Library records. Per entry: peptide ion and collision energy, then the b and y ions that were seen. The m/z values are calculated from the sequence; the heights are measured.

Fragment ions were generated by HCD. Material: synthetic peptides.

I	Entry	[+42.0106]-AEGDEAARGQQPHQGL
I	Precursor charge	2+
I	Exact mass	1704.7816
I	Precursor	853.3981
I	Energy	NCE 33
Product m/z,RA,label
132.10,5,y1
189.12,2,y2
243.10,12,b2
300.12,5,b3
317.18,13,y3
415.15,5,b4
454.24,15,y4
514.23,3,b10++
544.19,10,b5
551.29,36,y5
578.25,6,b11++
615.23,7,b6
646.33,10,y12++
695.31,30,b13++
732.35,10,y14++
759.34,30,b14++
787.85,13,b15++
796.87,9,y15++
842.36,13,b8
864.43,4,y8
899.39,5,b9
1020.53,4,y9
1027.44,24,b10
1091.57,6,y10
1155.50,100,b11
1252.56,5,b12
1389.61,20,b13

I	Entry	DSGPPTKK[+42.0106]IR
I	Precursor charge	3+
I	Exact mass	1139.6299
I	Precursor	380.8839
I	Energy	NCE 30
Product m/z,RA,label
175.12,10,y1
203.07,11,b2
288.20,7,y2
293.71,3,y4++
344.23,8,y5++
392.76,75,y6++
441.28,78,y7++
458.31,22,y3
469.79,35,y8++
513.31,17,y9++
586.40,19,y4
687.45,28,y5
784.50,100,y6

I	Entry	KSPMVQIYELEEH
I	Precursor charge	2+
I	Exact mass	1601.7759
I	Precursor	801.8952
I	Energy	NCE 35
Product m/z,RA,label
156.08,100,y1
216.13,10,b2
285.12,28,y2
313.19,1,b3
414.16,21,y3
444.23,2,b4
527.25,22,y4
656.29,12,y5
671.35,4,b6
694.33,15,y11++
737.85,1,y12++
784.44,6,b7
819.35,34,y6
932.44,20,y7
947.50,3,b8
1060.49,15,y8
1076.54,6,b9
1159.56,15,y9
1189.63,3,b10
1290.60,6,y10
1318.67,2,b11
1387.66,6,y11
1447.71,1,b12
1474.69,2,y12

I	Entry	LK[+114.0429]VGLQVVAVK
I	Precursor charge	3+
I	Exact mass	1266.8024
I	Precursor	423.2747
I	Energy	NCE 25
Product m/z,RA,label
147.11,18,y1
208.65,9,y4++
246.18,21,y2
256.66,4,b4++
258.18,6,y5++
313.21,32,b5++
317.22,45,y3
322.21,9,y6++
356.23,11,b2
377.23,19,b6++
378.75,2,y7++
407.26,1,y8++
416.29,89,y4
426.77,4,b7++
455.30,8,b3
456.80,4,y9++
512.32,35,b4
515.36,100,y5
577.87,5,y10++
625.40,69,b5
643.41,35,y6
753.46,48,b6
756.50,2,y7
813.52,3,y8
852.53,12,b7
912.59,3,y9

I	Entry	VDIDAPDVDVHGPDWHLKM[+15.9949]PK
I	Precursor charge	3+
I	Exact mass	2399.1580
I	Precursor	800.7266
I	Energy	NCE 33
Product m/z,RA,label
147.11,14,y1
215.10,90,b2
244.17,42,y2
328.19,5,b3
391.20,32,y3
443.21,28,b4
478.26,5,y7++
514.25,15,b5
519.30,15,y4
612.81,6,y10++
632.38,6,y5
681.34,29,y11++
730.88,24,y12++
769.44,5,y6
788.39,8,y13++
837.92,14,y14++
895.44,15,y15++
943.96,100,y16++
955.52,22,y7
979.48,31,y17++
1005.49,31,b18++
1037.00,38,y18++
1093.54,15,y19++
1151.05,13,y20++
1167.60,14,y9
1224.62,39,y10
1361.68,6,y11

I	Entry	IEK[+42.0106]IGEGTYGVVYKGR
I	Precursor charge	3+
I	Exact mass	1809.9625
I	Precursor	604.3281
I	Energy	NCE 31
Product m/z,RA,label
175.12,3,y1
232.14,10,y2
243.13,18,b2
311.69,4,y5++
360.24,10,y3
361.22,3,y6++
389.73,5,y7++
413.24,53,b3
471.26,12,y8++
521.79,4,y9++
523.30,30,y4
526.32,3,b4
550.30,24,y10++
614.82,10,y11++
622.37,39,y5
643.33,100,y12++
699.87,55,y13++
712.39,2,b6
721.44,11,y6
778.46,47,y7
784.93,36,y14++
849.45,11,y15++
870.46,3,b8
941.52,24,y8
1042.57,6,y9
1090.54,1,b10
1099.59,20,y10
1228.63,4,y11
1285.65,23,y12
1398.74,3,y13